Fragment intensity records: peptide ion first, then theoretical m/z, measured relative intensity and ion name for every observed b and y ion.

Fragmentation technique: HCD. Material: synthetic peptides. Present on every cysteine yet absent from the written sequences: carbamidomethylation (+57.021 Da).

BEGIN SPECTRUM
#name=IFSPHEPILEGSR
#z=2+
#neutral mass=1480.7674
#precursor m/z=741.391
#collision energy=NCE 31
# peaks
175.119;6(y1) 261.160;13(b2) 319.172;11(y3)
348.192;6(b3) 448.215;3(y4) 519.272;43(y9++)
561.299;4(y5) 567.799;62(y10++) 582.303;4(b5)
611.315;21(y11++) 674.383;2(y6) 684.849;10(y12++)
711.346;9(b6) 771.436;100(y7) 900.479;38(y8)
1037.537;14(y9) 1134.590;20(y10) 1221.622;13(y11)
END SPECTRUM

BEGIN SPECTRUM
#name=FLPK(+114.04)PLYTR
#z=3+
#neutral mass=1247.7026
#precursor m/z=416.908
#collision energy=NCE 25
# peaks
175.119;5(y1) 261.160;13(b2) 276.167;3(y2)
300.679;1(b4++) 325.187;6(y5++) 358.213;1(b3)
439.230;15(y3) 446.256;3(y6++) 494.782;100(y7++)
551.324;3(y8++) 552.314;7(y4) 600.350;2(b4)
649.367;37(y5) 891.505;1(y6)
END SPECTRUM

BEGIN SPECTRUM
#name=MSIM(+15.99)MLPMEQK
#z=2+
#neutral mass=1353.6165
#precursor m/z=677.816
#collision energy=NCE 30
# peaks
147.113;16(y1) 219.080;24(b2) 275.171;11(y2)
332.164;26(b3) 404.214;9(y3) 479.199;11(b4)
512.237;10(y8++) 535.254;3(y4) 568.779;7(y9++)
632.307;100(y5) 723.324;2(b6) 745.391;33(y6)
876.432;27(y7) 1023.467;49(y8) 1136.551;9(y9)
1223.583;8(y10)
END SPECTRUM

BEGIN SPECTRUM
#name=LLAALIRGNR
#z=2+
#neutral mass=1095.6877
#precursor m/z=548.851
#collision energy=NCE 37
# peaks
175.119;67(y1) 227.175;100(b2) 289.162;5(y2)
298.213;54(b3) 308.188;3(y5++) 346.183;38(y3)
364.730;9(y6++) 369.250;32(b4) 400.248;16(y7++)
435.767;43(y8++) 482.334;11(b5) 492.309;50(y9++)
502.284;7(y4) 615.369;11(y5) 728.453;5(y6)
751.519;8(b7) 799.490;12(y7) 870.527;30(y8)
922.583;30(b9) 983.611;5(y9)
END SPECTRUM

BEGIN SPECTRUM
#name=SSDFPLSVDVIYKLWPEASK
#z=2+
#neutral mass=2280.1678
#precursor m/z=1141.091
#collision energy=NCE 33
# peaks
147.113;4(y1) 175.071;3(b2) 234.145;11(y2)
290.098;54(b3) 305.182;19(y3) 434.225;6(y4)
437.167;11(b4) 531.277;100(y5) 534.219;15(b5)
647.304;7(b6) 717.357;38(y6) 734.336;5(b7)
817.943;7(y14++) 830.441;19(y7) 833.404;2(b8)
923.011;36(y16++) 948.431;3(b9) 958.536;19(y8)
996.546;9(y17++) 1047.499;5(b10) 1121.599;29(y9)
1160.583;2(b11) 1234.683;17(y10) 1448.778;20(y12)
1547.847;11(y13) 1564.826;6(b14) 1634.879;9(y14)
1747.963;1(y15) 1845.016;4(y16)
END SPECTRUM

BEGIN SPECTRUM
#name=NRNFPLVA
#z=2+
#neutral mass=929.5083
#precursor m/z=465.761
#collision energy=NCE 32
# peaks
189.123;15(y2) 266.635;6(b4++) 271.151;1(b2)
315.161;20(b5++) 371.703;2(b6++) 385.194;5(b3)
399.260;2(y4) 421.238;1(b7++) 532.263;56(b4)
629.315;2(b5) 742.399;100(b6) 841.468;3(b7)
END SPECTRUM

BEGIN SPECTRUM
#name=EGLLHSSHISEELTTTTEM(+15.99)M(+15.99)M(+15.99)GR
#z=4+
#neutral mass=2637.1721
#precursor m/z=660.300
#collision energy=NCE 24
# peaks
175.119;4(y1) 187.071;7(b2) 232.140;17(y2)
300.155;15(b3) 337.127;30(y5++) 379.176;26(y3)
401.648;24(y6++) 413.239;4(b4) 431.214;19(b8++)
452.172;43(y7++) 487.756;7(b9++) 502.696;28(y8++)
526.211;41(y4) 550.298;6(b5) 553.220;13(y9++)
595.794;13(b11++) 673.247;100(y5) 716.857;70(b13++)
767.381;57(b14++) 802.289;70(y6) 817.905;19(b15++)
861.421;20(b8) 903.337;63(y7) 974.505;15(b9)
1004.385;20(y8)
END SPECTRUM